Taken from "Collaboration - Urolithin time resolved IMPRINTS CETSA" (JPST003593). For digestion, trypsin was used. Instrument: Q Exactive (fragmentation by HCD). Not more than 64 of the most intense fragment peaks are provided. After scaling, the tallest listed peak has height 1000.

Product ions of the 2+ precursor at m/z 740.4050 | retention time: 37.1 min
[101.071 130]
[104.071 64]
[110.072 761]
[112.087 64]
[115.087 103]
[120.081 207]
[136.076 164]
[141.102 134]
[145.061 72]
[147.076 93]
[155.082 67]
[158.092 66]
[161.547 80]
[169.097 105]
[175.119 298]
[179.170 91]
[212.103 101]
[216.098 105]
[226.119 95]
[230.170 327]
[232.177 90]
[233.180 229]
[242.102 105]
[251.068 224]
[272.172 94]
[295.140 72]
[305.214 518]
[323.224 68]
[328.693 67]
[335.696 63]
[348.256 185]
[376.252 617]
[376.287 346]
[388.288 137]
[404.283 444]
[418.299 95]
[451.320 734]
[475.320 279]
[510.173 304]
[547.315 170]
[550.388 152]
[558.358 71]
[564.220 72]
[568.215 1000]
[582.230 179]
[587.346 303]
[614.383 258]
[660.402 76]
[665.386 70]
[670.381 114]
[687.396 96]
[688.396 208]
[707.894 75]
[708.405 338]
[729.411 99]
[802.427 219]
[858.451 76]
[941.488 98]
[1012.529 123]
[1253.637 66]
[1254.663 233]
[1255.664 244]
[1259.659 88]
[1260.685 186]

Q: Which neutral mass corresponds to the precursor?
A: It is 1478.795 Da, since (m/z − 1.00728) × 2 gives that value.

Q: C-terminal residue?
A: It is lysine (K).

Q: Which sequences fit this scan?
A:
- [TMTpro]-VAM[Oxidation]EDYK[TMTpro]: 0.99

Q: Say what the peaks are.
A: 451.320 is y(1), 305.214 is tag ion, 404.283 is b(1), 376.287 is a(1), 708.405 is precursor-CH4SO^2, 475.320 is b(2), 614.383 is y(2), 802.427 is b(5)-CH4SO, 136.076 is Imm-Y, 1012.529 is y(6)-CH4SO, 729.411 is y(3), 941.488 is y(5)-CH4SO, 687.396 is b(4)-CH4SO, 858.451 is y(4), 558.358 is b(3)-CH4SO

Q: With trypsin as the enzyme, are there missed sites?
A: Zero missed sites.

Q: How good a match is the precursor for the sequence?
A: The m/z should be 740.4041 in theory, so the error is +1.2 ppm.

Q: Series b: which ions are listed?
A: b1 and b2.